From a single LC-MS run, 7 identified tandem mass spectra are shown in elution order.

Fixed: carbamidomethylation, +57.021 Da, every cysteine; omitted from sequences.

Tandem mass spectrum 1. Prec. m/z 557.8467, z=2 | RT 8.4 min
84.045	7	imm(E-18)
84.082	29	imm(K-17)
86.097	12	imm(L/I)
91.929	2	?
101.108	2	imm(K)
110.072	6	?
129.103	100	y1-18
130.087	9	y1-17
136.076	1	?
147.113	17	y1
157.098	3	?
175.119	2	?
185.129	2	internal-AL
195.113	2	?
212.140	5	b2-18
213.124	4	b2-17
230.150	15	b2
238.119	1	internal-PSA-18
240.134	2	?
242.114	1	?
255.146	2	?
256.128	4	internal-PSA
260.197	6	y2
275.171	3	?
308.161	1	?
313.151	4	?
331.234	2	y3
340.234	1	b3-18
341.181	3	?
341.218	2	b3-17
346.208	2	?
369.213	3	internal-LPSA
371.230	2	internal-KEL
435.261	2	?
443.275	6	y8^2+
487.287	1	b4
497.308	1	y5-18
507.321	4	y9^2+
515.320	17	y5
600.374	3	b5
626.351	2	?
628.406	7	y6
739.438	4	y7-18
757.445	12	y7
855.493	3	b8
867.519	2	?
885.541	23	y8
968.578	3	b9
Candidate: TKKELPSALK, secure
Modified residues: none | Theoretical neutral mass: 1113.6758 Da | Protein's organism: Mus musculus | Precursor neutral mass: 1113.679 Da

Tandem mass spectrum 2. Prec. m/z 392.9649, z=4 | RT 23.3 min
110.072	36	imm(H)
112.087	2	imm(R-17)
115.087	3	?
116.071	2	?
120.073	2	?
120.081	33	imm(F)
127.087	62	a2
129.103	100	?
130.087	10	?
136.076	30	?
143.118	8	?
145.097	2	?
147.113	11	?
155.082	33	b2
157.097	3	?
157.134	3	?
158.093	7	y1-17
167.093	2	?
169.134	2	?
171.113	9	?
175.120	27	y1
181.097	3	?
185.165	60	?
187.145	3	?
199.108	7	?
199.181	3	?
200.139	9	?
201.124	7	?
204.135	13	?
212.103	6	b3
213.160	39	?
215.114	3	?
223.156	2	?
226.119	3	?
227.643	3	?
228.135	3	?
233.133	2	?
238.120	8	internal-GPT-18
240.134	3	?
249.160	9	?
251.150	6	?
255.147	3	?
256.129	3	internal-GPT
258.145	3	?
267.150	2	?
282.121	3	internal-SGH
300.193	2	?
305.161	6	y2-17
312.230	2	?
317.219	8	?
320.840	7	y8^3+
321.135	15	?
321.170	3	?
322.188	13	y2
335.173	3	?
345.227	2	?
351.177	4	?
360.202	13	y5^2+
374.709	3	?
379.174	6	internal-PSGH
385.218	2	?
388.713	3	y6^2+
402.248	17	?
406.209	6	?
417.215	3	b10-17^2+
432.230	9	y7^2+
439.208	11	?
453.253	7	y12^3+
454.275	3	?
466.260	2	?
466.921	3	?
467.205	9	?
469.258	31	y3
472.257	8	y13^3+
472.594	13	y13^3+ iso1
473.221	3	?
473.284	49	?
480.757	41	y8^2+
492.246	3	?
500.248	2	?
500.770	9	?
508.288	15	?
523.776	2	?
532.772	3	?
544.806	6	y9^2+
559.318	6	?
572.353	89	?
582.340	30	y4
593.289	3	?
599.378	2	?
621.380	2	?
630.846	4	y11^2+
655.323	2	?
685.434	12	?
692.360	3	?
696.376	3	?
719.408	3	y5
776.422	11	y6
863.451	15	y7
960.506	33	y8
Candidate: GPGPTAKPSGHLFFR, secure
Modified residues: none | Theoretical neutral mass: 1567.8259 Da | Protein's organism: Mus musculus | Precursor neutral mass: 1567.830 Da

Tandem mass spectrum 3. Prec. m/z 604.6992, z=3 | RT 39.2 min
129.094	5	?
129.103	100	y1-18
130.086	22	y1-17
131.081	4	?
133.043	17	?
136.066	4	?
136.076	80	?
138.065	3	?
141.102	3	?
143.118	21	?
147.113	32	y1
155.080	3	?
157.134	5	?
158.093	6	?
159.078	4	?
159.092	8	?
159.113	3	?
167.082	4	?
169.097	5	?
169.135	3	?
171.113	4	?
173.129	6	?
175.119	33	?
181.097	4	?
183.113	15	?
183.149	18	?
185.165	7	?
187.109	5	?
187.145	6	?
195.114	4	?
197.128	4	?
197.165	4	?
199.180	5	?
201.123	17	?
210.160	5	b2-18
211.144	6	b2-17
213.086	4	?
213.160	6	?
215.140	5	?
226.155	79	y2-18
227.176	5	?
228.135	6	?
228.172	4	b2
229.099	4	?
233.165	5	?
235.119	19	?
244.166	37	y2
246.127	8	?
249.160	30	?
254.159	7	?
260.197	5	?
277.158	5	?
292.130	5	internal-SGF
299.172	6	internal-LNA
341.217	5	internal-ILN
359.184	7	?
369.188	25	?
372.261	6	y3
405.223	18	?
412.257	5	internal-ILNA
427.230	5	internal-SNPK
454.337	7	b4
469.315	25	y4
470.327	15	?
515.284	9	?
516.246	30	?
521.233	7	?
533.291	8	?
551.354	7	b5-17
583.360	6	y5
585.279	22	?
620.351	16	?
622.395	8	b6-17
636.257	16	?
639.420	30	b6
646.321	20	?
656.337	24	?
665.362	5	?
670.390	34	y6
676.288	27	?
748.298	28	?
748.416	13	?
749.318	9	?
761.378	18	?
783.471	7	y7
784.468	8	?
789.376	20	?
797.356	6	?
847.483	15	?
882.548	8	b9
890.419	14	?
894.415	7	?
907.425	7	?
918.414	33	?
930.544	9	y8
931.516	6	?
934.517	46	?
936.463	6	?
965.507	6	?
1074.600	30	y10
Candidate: KVILNAVSGFLSNPKPK, secure
Modified residues: none | Theoretical neutral mass: 1811.0669 Da | Protein's organism: Mus musculus | Precursor neutral mass: 1811.076 Da

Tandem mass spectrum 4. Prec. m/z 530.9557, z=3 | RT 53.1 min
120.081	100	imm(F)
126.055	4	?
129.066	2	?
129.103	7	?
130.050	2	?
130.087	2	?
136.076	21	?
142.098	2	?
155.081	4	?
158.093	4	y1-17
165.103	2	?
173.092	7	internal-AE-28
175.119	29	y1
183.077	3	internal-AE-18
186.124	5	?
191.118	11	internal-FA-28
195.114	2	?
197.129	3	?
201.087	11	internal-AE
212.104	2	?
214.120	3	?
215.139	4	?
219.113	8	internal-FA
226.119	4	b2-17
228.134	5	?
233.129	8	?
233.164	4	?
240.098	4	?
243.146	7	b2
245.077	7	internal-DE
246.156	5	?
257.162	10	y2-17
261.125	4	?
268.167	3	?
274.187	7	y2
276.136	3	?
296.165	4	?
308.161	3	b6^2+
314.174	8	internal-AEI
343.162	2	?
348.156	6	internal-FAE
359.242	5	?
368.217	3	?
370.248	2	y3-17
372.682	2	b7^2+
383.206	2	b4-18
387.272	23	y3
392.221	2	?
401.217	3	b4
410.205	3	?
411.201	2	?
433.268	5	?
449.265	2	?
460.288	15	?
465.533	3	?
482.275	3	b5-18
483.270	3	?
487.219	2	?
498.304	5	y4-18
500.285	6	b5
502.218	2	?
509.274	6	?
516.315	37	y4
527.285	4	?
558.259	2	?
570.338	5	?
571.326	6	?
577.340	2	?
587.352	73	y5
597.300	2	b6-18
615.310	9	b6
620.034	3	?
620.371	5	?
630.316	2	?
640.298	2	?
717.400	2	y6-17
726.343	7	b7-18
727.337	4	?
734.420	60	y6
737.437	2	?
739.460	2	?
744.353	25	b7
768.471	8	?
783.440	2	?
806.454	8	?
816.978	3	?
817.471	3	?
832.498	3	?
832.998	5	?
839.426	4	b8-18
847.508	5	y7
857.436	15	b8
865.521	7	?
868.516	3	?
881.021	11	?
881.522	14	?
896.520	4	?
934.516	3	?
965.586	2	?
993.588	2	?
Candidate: NKASVDELFAEIVR, secure
Modified residues: none | Theoretical neutral mass: 1589.8413 Da | Protein's organism: Mus musculus | Precursor neutral mass: 1589.845 Da

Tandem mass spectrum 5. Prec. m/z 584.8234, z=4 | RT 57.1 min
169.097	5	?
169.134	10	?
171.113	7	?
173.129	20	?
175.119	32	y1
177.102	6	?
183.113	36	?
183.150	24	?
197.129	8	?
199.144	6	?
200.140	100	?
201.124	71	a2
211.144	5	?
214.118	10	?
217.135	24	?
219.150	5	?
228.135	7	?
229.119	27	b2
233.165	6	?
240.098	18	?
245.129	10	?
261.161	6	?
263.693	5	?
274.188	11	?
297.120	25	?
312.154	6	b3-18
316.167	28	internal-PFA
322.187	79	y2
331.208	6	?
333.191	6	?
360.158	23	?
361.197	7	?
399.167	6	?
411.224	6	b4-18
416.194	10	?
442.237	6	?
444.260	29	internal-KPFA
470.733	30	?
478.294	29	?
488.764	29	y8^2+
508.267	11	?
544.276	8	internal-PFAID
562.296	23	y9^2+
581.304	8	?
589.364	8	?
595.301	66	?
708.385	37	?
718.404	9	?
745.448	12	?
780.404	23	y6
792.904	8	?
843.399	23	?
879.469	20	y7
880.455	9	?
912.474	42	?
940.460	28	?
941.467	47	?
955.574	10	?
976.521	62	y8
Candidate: EVTVKPFAIDIFPVTNKDFR, probable
Modified residues: none | Theoretical neutral mass: 2335.2576 Da | Protein's organism: Mus musculus | Precursor neutral mass: 2335.264 Da

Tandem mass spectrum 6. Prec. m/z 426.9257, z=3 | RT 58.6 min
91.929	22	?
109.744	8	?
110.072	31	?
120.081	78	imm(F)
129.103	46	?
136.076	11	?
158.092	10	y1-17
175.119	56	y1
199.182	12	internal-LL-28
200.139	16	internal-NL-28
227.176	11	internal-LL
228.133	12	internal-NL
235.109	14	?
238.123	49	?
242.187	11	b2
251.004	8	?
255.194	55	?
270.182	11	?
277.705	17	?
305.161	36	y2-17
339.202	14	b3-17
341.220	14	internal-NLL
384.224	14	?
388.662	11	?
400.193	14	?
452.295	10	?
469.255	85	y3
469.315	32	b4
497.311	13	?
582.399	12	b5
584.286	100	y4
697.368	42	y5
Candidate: LKNLLIDFFR, secure
Modified residues: none | Theoretical neutral mass: 1277.7496 Da | Protein's organism: Mus musculus | Precursor neutral mass: 1277.755 Da

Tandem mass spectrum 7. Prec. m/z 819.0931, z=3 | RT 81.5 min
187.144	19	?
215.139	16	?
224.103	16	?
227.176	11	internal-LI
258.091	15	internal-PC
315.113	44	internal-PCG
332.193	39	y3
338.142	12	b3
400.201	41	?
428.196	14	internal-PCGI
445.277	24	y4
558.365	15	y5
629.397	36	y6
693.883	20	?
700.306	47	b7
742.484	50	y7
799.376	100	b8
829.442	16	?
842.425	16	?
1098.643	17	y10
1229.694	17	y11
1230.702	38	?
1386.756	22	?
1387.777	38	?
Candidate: AEHSFAGVPCGIMDQLIALLGQK, probable
Modified residues: only the fixed ones | Theoretical neutral mass: 2454.2399 Da | Protein's organism: Mus musculus | Precursor neutral mass: 2454.257 Da

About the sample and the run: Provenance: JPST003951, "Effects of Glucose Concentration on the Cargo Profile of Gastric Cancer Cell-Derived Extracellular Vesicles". Source species: Mus musculus. Sample conditions: strain: GAN-KP gastric cancer cells; material: extracellular vesicles from conditioned medium. Cleavage enzyme: trypsin. The experiment used Q Exactive as its mass spectrometer.